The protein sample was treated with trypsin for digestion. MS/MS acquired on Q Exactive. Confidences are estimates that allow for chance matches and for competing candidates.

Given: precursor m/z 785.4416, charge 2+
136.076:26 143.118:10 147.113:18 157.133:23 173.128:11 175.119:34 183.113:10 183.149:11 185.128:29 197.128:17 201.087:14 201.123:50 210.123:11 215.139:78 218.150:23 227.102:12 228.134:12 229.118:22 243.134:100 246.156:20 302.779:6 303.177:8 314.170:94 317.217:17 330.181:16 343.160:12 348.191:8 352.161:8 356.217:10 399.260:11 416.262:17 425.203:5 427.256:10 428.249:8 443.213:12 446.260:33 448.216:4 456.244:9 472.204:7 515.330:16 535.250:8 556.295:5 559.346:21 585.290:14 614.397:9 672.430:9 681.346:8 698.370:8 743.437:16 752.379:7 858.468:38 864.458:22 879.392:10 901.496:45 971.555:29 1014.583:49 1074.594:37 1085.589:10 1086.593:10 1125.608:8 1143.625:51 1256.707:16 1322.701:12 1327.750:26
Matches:
* IEALELDNLIEVAK (confidence 99%)
Mods: none; Chemical formula: C70H120N16O24; Calculated monoisotopic mass: 1568.8661 Da; Matched intensity: 63%; Backbone bonds with an ion: 11 of 13; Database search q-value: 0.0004
Assignments: 147.11 y1+; 157.13 int. AL-CO; 185.13 int. AL; 201.09 int. EA; 201.12 y2-NH3+; 215.14 a2+; 218.15 y2+; 228.13 int. NL; 229.12 int. LD; 243.13 b2+; 314.17 b3+; 317.22 y3+; 343.16 int. LDN; 356.22 int. LEL; 399.26 a4+; 427.26 b4+; 428.25 y4-H2O+; 443.21 int. EALE; 446.26 y4+; 456.24 int. LDNL; 472.20 int. ELDN; 556.30 b5+; 559.35 y5+; 672.43 y6+; 901.50 y8+; 1014.58 y9+; 1125.61 y10-H2O+; 1143.63 y10+; 1256.71 y11+; 1327.75 y12+